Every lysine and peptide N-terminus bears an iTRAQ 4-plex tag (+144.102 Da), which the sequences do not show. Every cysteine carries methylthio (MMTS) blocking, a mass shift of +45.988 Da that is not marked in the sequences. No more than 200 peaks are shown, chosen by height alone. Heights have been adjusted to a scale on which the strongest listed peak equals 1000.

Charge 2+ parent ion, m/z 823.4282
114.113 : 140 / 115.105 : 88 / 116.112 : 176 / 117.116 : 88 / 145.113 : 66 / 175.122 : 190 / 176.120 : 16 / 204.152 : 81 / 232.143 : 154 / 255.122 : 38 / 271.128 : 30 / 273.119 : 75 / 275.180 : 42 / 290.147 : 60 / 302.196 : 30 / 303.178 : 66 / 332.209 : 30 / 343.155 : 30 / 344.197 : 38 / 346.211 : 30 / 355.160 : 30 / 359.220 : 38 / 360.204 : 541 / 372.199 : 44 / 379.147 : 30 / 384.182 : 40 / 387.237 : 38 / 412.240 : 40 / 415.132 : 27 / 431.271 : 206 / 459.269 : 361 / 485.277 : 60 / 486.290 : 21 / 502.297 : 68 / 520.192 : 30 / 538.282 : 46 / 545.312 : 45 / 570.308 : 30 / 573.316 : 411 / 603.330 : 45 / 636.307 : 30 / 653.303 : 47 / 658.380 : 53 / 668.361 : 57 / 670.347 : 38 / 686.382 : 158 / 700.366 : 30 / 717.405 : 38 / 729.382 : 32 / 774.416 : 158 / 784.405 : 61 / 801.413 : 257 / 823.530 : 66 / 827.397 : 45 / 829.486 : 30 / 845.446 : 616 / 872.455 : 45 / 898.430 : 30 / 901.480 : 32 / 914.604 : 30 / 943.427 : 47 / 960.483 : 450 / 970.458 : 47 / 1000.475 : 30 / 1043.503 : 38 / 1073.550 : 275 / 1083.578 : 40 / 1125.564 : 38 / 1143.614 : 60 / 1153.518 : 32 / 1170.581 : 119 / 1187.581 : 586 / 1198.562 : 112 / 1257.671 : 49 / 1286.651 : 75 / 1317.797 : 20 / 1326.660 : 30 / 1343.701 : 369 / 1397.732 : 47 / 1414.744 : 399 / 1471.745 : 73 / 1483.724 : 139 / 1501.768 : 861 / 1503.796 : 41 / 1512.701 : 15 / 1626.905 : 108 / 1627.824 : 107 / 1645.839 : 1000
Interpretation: SAGVNIDAGNTLVDR (prob. 99%)
PTMs: only the fixed ones; Chemical formula: C65[13C]3H116N21[15N]O25; Calculated mass: 1644.8553 Da; Precursor error: -8.2 ppm; Matched intensity: 60%; Protein: Phosphoribosylformylglycinamidine cyclo-ligase (purM, A0A2W1JZN4); Residues: 11-25
What each peak is: 290.147 -> y2 | 502.297 -> y4 | 774.416 -> y7 | 845.446 -> y8 | 960.483 -> y9 | 1073.550 -> y10 | 1187.581 -> y11 | 1286.651 -> y12 | 1343.701 -> y13 | 1414.744 -> y14 | 232.143 -> b1 | 303.178 -> b2 | 360.204 -> b3 | 459.269 -> b4 | 573.316 -> b5 | 686.382 -> b6 | 801.413 -> b7 | 872.455 -> b8 | 1043.503 -> b10 | 1257.671 -> b12 | 1471.745 -> b14 | 273.119 -> y2-NH3 | 485.277 -> y4-NH3 | 700.366 -> y6-NH3 | 1170.581 -> y11-NH3 | 1326.660 -> y13-NH3 | 784.405 -> b7-NH3 | 275.180 -> a2 | 332.209 -> a3 | 431.271 -> a4 | 545.312 -> a5 | 114.113 -> reporter | 115.105 -> reporter | 116.112 -> reporter | 117.116 -> reporter

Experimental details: The sample is from Acidithiobacillus ferrooxidans ATCC 53993. Enzyme used for proteolysis: trypsin. The instrument in this experiment was TripleTOF 5600.